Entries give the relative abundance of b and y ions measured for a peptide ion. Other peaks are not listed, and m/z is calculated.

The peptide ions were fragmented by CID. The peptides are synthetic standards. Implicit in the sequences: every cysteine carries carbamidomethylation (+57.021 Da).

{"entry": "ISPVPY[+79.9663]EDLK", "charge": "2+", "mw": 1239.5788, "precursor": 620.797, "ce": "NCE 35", "ions": [[260.1969, 20, "y2"], [397.2445, 60, "b4"], [422.6780, 30, "y6++"], [520.7386, 999, "y8++"], [564.2546, 60, "y9++"], [844.3488, 330, "y6"], [943.4172, 10, "y7"], [981.3965, 20, "b8"], [1040.4700, 60, "y8"]]}

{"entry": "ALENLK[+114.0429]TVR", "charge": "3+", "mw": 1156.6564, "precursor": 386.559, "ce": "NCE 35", "ions": [[175.1190, 50, "y1"], [185.1284, 230, "b2"], [274.1874, 50, "y2"], [309.1901, 230, "y4++"], [314.1711, 50, "b3"], [365.7321, 100, "y5++"], [375.2350, 559, "y3"], [422.7536, 120, "y6++"], [428.2140, 30, "b4"], [442.7455, 20, "b7++"], [487.2749, 999, "y7++"], [541.2980, 130, "b5"], [543.8170, 110, "y8++"], [617.3729, 30, "y4"]]}

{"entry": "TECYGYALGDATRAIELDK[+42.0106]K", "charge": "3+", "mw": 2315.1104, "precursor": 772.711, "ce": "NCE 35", "ions": [[231.0975, 40, "b2"], [317.2183, 70, "y2"], [391.1282, 40, "b3"], [432.2453, 10, "y3"], [545.3293, 20, "y4"], [554.1915, 30, "b4"], [558.3246, 30, "y9++"], [593.8431, 40, "y10++"], [611.2130, 20, "b5"], [674.3719, 50, "y5"], [679.8674, 170, "y12++"], [729.8195, 190, "b13++"], [736.4094, 110, "y13++"], [765.3381, 20, "b14++"], [787.4560, 30, "y6"], [821.8801, 30, "b15++"], [845.3134, 30, "b7"], [853.4596, 190, "y15++"], [858.4931, 20, "y7"], [881.9703, 400, "y16++"], [886.4014, 20, "b16++"], [958.3975, 30, "b8"], [963.5020, 519, "y17++"], [1000.4569, 50, "b18++"], [1014.5942, 20, "y8"], [1015.4189, 70, "b9"], [1043.5173, 999, "y18++"], [1085.5096, 30, "b19++"], [1108.0386, 10, "y19++"]]}

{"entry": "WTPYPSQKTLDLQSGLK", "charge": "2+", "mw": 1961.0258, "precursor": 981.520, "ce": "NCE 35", "ions": [[404.2504, 20, "y4"], [532.3090, 10, "y5"], [548.2504, 10, "b4"], [645.3031, 130, "b5"], [707.8986, 220, "y13++"], [760.4199, 30, "y7"], [789.4303, 40, "y14++"], [837.9567, 999, "y15++"], [873.5040, 30, "y8"], [888.4805, 80, "y16++"], [908.4674, 30, "b16++"], [974.5517, 50, "y9"], [1102.6466, 50, "y10"], [1230.7052, 10, "y11"], [1317.6473, 80, "b11"], [1414.7900, 220, "y13"], [1577.8534, 20, "y14"], [1674.9061, 40, "y15"]]}

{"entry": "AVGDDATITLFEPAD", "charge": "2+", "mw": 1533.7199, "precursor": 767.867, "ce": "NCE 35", "ions": [[302.1347, 397, "y3"], [343.1612, 26, "b4"], [431.1772, 359, "y4"], [458.1881, 38, "b5"], [529.2253, 38, "b6"], [578.2457, 333, "y5"], [630.2729, 141, "b7"], [691.3297, 436, "y6"], [743.3570, 871, "b8"], [792.3774, 999, "y7"], [844.4047, 231, "b9"], [905.4615, 115, "y8"], [957.4888, 307, "b10"], [1006.5092, 64, "y9"], [1077.5463, 38, "y10"], [1104.5571, 820, "b11"], [1192.5732, 38, "y11"], [1233.5997, 551, "b12"]]}

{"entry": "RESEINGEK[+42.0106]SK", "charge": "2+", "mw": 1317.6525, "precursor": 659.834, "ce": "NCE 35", "ions": [[234.1448, 180, "y2"], [286.1510, 60, "b2"], [373.1830, 40, "b3"], [393.6907, 10, "b7++"], [404.2504, 529, "y3"], [502.2256, 370, "b4"], [517.2617, 20, "y9++"], [533.2930, 80, "y4"], [543.2647, 30, "b9++"], [586.7808, 110, "b10++"], [590.3144, 270, "y5"], [615.3097, 420, "b5"], [704.3574, 250, "y6"], [729.3526, 360, "b6"], [786.3741, 150, "b7"], [817.4414, 230, "y7"], [915.4166, 999, "b8"], [946.4840, 30, "y8"], [1033.5160, 110, "y9"], [1085.5222, 819, "b9"], [1162.5586, 80, "y10"], [1172.5542, 450, "b10"]]}

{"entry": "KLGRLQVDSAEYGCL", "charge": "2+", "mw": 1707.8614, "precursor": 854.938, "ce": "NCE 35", "ions": [[242.1863, 12, "b2"], [292.1326, 97, "y2"], [299.2078, 12, "b3"], [349.1540, 97, "y3"], [398.2636, 12, "b7++"], [455.3089, 195, "b4"], [455.7771, 49, "b8++"], [499.2931, 24, "b9++"], [512.2173, 231, "y4"], [534.8116, 24, "b10++"], [568.3929, 97, "b5"], [599.3329, 244, "b11++"], [641.2599, 134, "y5"], [680.8646, 390, "b12++"], [696.4515, 451, "b6"], [705.8377, 183, "y12++"], [709.3754, 219, "b13++"], [712.2971, 97, "y6"], [734.3484, 85, "y13++"], [789.3907, 999, "b14++"], [790.8905, 646, "y14++"], [795.5200, 305, "b7"], [799.3291, 292, "y7"], [910.5469, 767, "b8"], [914.3560, 73, "y8"], [997.5789, 110, "b9"], [1013.4244, 73, "y9"], [1068.6160, 219, "b10"], [1141.4830, 37, "y10"], [1197.6586, 524, "b11"], [1254.5671, 24, "y11"], [1360.7219, 110, "b12"], [1417.7434, 85, "b13"], [1467.6897, 110, "y13"], [1580.7737, 61, "y14"]]}

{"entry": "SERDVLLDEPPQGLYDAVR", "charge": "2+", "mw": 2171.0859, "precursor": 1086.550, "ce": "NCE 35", "ions": [[345.2245, 70, "y3"], [488.2100, 60, "b4"], [587.2784, 20, "b5"], [700.3624, 20, "b6"], [736.3988, 10, "y6"], [793.4203, 20, "y7"], [813.4465, 50, "b7"], [842.9489, 10, "y15++"], [856.9282, 30, "b15++"], [900.4623, 10, "y16++"], [914.4416, 10, "b16++"], [921.4789, 20, "y8"], [928.4734, 999, "b8"], [949.9601, 10, "b17++"], [978.5129, 120, "y17++"], [999.4944, 20, "b18++"], [1018.5316, 40, "y9"], [1043.0342, 50, "y18++"], [1057.5160, 340, "b9"], [1115.5844, 589, "y10"], [1154.5688, 10, "b10"], [1244.6270, 639, "y11"], [1359.6539, 40, "y12"], [1379.6802, 10, "b12"], [1472.7380, 30, "y13"], [1585.8220, 30, "y14"], [1684.8905, 50, "y15"], [1712.8490, 10, "b15"], [1799.9174, 10, "y16"], [1827.8760, 140, "b16"], [1997.9814, 40, "b18"]]}

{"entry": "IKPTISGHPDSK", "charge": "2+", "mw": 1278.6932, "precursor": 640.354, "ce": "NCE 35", "ions": [[234.1448, 40, "y2"], [242.1863, 100, "b2"], [349.1718, 20, "y3"], [364.1721, 10, "y7++"], [440.2867, 10, "b4"], [446.2245, 120, "y4"], [466.2716, 20, "b9++"], [471.2380, 10, "y9++"], [519.7643, 579, "y10++"], [523.7851, 20, "b10++"], [553.3708, 50, "b5"], [567.3011, 30, "b11++"], [583.2834, 140, "y5"], [697.4243, 20, "b7"], [727.3369, 100, "y7"], [834.4832, 90, "b8"], [840.4210, 40, "y8"], [941.4687, 30, "y9"], [1038.5215, 999, "y10"], [1046.5629, 50, "b10"], [1133.5950, 10, "b11"]]}

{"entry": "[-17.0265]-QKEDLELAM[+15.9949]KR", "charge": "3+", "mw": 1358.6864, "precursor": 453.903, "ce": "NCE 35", "ions": [[175.1190, 90, "y1"], [185.0921, 30, "b3++"], [225.6283, 30, "y3++"], [240.1343, 250, "b2"], [261.1469, 120, "y4++"], [303.2139, 110, "y2"], [317.6889, 999, "y5++"], [363.6689, 30, "b6++"], [369.1768, 100, "b3"], [382.2102, 140, "y6++"], [420.2109, 130, "b7++"], [438.7522, 739, "y7++"], [484.2038, 310, "b4"], [496.2657, 410, "y8++"], [521.2864, 559, "y4"], [529.2471, 300, "b9++"], [560.7870, 809, "y9++"], [597.2878, 210, "b5"], [634.3705, 330, "y5"], [726.3304, 480, "b6"], [763.4131, 40, "y6"], [839.4146, 120, "b7"], [910.4517, 20, "b8"]]}

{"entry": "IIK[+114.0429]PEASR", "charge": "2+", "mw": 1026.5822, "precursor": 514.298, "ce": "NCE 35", "ions": [[175.1190, 80, "y1"], [227.1754, 80, "b2"], [231.6190, 20, "y4++"], [262.1510, 110, "y2"], [280.1454, 10, "y5++"], [333.1881, 60, "y3"], [348.2080, 30, "b5++"], [383.7265, 300, "b6++"], [401.2143, 599, "y6++"], [427.2425, 60, "b7++"], [457.7563, 509, "y7++"], [462.2307, 70, "y4"], [469.3133, 659, "b3"], [559.2834, 999, "y5"], [566.3660, 20, "b4"], [695.4086, 20, "b5"], [766.4457, 539, "b6"], [801.4213, 280, "y6"], [853.4778, 30, "b7"]]}

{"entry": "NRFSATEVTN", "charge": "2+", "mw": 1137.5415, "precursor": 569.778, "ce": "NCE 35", "ions": [[234.1084, 450, "y2"], [271.1513, 60, "b2"], [333.1768, 140, "y3"], [403.6932, 40, "b7++"], [418.2197, 40, "b3"], [453.2274, 270, "b8++"], [462.2195, 130, "y4"], [503.7513, 989, "b9++"], [505.2518, 80, "b4"], [512.7565, 10, "y9++"], [563.2672, 20, "y5"], [576.2889, 80, "b5"], [634.3043, 40, "y6"], [677.3365, 190, "b6"], [721.3363, 40, "y7"], [806.3792, 370, "b7"], [868.4047, 70, "y8"], [905.4476, 999, "b8"], [1006.4952, 490, "b9"]]}

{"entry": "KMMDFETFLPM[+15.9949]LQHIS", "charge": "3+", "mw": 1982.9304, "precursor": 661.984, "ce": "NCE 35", "ions": [[219.1339, 20, "y2"], [356.1928, 110, "y3"], [391.1832, 20, "b3"], [421.2155, 480, "y7++"], [442.1880, 30, "b7++"], [477.7575, 120, "y8++"], [484.2514, 70, "y4"], [506.2101, 90, "b4"], [515.7223, 210, "b8++"], [551.2917, 40, "y9++"], [572.2643, 440, "b9++"], [597.3355, 80, "y5"], [601.8156, 170, "y10++"], [620.7906, 60, "b10++"], [653.2786, 140, "b5"], [666.3369, 10, "y11++"], [694.3083, 40, "b11++"], [739.8710, 10, "y12++"], [744.3709, 30, "y6"], [750.8504, 60, "b12++"], [782.3212, 50, "b6"], [797.3845, 20, "y13++"], [814.8797, 350, "b13++"], [841.4236, 999, "y7"], [862.9048, 50, "y14++"], [883.3688, 250, "b7"], [928.4250, 50, "y15++"], [939.9512, 170, "b15++"], [954.5077, 70, "y8"], [1030.4373, 210, "b8"], [1101.5762, 10, "y9"], [1143.5214, 220, "b9"]]}

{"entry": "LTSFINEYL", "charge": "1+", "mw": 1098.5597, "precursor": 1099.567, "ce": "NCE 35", "ions": [[449.2395, 50, "b4"], [538.2507, 90, "y4"], [562.3235, 110, "b5"], [651.3348, 90, "y5"], [676.3665, 120, "b6"], [798.4033, 80, "y6"], [805.4091, 490, "b7"], [885.4352, 140, "y7"], [968.4724, 999, "b8"], [986.4829, 30, "y8"]]}